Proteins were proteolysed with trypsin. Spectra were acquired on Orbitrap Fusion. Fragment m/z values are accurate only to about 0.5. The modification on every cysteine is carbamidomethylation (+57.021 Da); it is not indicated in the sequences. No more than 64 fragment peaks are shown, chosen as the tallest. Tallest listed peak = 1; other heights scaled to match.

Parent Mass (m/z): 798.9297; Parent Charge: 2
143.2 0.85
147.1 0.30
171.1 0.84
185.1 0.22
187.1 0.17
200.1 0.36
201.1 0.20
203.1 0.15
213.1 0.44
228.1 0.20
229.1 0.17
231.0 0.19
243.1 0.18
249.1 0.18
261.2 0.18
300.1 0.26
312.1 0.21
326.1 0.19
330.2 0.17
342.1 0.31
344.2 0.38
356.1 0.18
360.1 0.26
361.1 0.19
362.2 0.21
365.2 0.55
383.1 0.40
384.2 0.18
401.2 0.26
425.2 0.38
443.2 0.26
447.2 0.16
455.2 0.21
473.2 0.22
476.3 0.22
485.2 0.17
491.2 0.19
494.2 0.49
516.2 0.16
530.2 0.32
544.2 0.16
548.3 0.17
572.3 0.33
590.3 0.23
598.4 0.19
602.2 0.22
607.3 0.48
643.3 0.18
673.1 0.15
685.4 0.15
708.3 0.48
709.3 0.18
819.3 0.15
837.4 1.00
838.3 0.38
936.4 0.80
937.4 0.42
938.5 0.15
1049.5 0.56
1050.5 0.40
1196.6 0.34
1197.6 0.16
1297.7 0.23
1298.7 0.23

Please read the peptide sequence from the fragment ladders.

The precursor sits at m/z 798.9297 with charge 2+, so the neutral mass is 1595.845 Da.

Beginning at water plus a proton (19.018), read the y ions from the C-terminus:
y1 147.1: +128.1 = K/Q
y3 365.2: +218.1 = tentatively A + F, or A + M(+15.99), or M + S, order unknown
y4 494.2: +129.0 = E
y5 607.3: +113.1 = L/I
y6 708.3: +101.0 = T
y7 837.4: +129.1 = E
y8 936.4: +99.0 = V
y9 1049.5: +113.1 = L/I
y10 1196.6: +147.1 = F
y11 1297.7: +101.1 = T
Between the last y ion and the whole peptide (MH+): 299.2 = tentatively L/I + W, order unknown

The b-ion series, read from the N-terminus, with a start of 1.007 (one proton):
b2 171.1: +170.1 = tentatively A + V, or G + L/I, order unknown
b3 300.1: +129.0 = E
b4 401.2: +101.1 = T
b5 548.3: +147.1 = F

Result: {170.1}ETFLVETLE{218.1}(K/Q), incomplete where a mass is shown. L stands for leucine or isoleucine, which have the same mass.

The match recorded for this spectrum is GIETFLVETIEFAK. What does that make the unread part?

170.1: GI, 170.106 by calculation
218.1: FA, 218.106 by calculation
Its calculated mass is 1595.845 Da, and the precursor gives 1595.845.

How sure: 0.99
Explained peaks:
* 837.4 = y7
* 143.2 = a2
* 171.1 = b2
* 936.4 = y8
* 1049.5 = y9
* 365.2 = y3
* 494.2 = y4
* 708.3 = y6
* 607.3 = y5
* 937.4 = y8 isotope
* 383.1 = b4-H2O
* 1050.5 = y9 isotope
* 838.3 = y7 isotope
* 200.1 = y2-H2O
* 1196.6 = y10
* 530.2 = b5-H2O
* 147.1 = y1
* 300.1 = b3
* 401.2 = b4
* 1298.7 = y11 isotope
* 1297.7 = y11
* 590.3 = y5-NH3
* 476.3 = y4-H2O
* 709.3 = y6 isotope
* 643.3 = b6-H2O
* 548.3 = b5
* 1197.6 = y10 isotope
* 819.3 = y7-H2O